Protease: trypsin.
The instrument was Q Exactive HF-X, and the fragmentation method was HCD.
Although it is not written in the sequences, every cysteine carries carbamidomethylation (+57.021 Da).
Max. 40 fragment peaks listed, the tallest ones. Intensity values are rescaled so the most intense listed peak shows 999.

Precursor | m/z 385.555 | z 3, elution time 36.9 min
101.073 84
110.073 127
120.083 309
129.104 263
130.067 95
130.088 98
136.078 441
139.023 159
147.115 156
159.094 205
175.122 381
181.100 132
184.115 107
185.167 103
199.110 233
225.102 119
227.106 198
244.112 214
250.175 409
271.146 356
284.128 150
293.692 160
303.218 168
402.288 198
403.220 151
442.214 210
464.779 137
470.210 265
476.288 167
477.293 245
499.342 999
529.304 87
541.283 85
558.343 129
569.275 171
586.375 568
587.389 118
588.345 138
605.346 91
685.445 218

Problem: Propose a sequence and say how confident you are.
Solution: PEGWVSPVKR
ID confidence: 0.99

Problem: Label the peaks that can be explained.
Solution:
175.122 y(1)
303.218 y(2)
402.288 y(3)
499.342 y(4)
250.175 y(4)++
586.375 y(5)
293.692 y(5)++
685.445 y(6)
464.779 y(8)++
529.304 y(9)++
227.106 b(2)
284.128 b(3)
470.210 b(4)
569.275 b(5)
199.110 a(2)
442.214 a(4)
541.283 a(5)
244.112 GW internal
159.094 imm(W)

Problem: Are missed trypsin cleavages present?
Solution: The chain stayed uncut after K9, which makes 1.